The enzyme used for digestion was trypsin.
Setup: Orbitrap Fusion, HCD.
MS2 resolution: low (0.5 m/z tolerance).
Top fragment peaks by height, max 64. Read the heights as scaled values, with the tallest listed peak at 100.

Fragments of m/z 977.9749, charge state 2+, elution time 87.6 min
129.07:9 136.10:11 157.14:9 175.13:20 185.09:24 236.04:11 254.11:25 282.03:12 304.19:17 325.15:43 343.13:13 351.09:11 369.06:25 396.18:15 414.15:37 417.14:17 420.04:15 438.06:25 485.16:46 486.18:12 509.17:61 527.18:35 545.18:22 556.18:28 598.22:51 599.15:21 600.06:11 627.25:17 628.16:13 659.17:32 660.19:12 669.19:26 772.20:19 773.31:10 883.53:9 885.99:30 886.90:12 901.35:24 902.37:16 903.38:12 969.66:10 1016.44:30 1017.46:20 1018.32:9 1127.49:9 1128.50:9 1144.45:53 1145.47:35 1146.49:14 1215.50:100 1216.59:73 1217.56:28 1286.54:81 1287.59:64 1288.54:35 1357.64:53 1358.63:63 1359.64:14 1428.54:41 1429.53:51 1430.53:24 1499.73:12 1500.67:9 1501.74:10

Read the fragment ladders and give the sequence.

For precursor m/z 977.9749 and charge 2+: neutral mass 1953.935 Da.

y ladder, read from the C-terminal end, beginning with water plus a proton (19.018):
y1 175.13: +156.11 = R
y2 304.19: +129.06 = E
y3 417.14: +112.95 = L/I
y4 545.18: +128.04 = K/Q
y5 659.17: +113.99 = N
y6 772.20: +113.03 = L/I
y7 901.35: +129.15 = E
y8 1016.44: +115.09 = D
y9 1144.45: +128.01 = K/Q
y10 1215.50: +71.05 = A
y11 1286.54: +71.04 = A
y12 1357.64: +71.10 = A
y13 1428.54: +70.90 = A
y14 1499.73: +71.19 = A
From the end of the y ladder to the whole peptide (MH+): 455.21 = a gap, left open

b fragments, read from the N-terminus, starting with one proton (1.007):
b2 185.09: +184.08 = a gap that fits A + L/I, or P + S (order open)
b3 282.03: +96.94 = P
b4 369.06: +87.03 = S
b6 527.18: +158.12 = a gap that fits A + S, or G + T (order open)
b7 598.22: +71.04 = A
b8 669.19: +70.97 = A

b 369.06 plus y 1499.73 differs from the neutral mass plus two protons by 87.16 = S

Combined: (184.08 Da)PSSAAAAA(K/Q)DELN(K/Q)LER. These steps give only the mass of each gap. Any L could be I.

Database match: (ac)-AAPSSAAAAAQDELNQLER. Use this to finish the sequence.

(ac)-AA weighs 184.085, for the gap of 184.08.
The peptide's calculated mass is 1953.939 Da.

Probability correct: 0.99
Peaks accounted for:
| m/z | ion |
|---|---|
| 157.14 | a2 or y1-H2O |
| 175.13 | y1 |
| 185.09 | b2 |
| 254.11 | a3 |
| 282.03 | b3 |
| 304.19 | y2 |
| 351.09 | b4-H2O |
| 369.06 | b4 |
| 417.14 | y3 |
| 438.06 | b5-H2O |
| 509.17 | b6-H2O |
| 527.18 | b6 |
| 545.18 | y4 |
| 598.22 | b7 |
| 599.15 | b7 M+1 |
| 659.17 | y5 |
| 660.19 | y5 M+1 |
| 669.19 | b8 |
| 772.20 | y6 |
| 773.31 | y6 M+1 |
| 885.99 | y17^2+ |
| 901.35 | y7 |
| 902.37 | y7 M+1 |
| 1016.44 | y8 |
| 1017.46 | y8 M+1 |
| 1127.49 | y9-NH3 |
| 1144.45 | y9 |
| 1145.47 | y9 M+1 |
| 1215.50 | y10 |
| 1216.59 | y10 M+1 |
| 1286.54 | y11 |
| 1287.59 | y11 M+1 |
| 1357.64 | y12 |
| 1428.54 | y13 |
| 1499.73 | y14 |
| 1500.67 | y14 M+1 |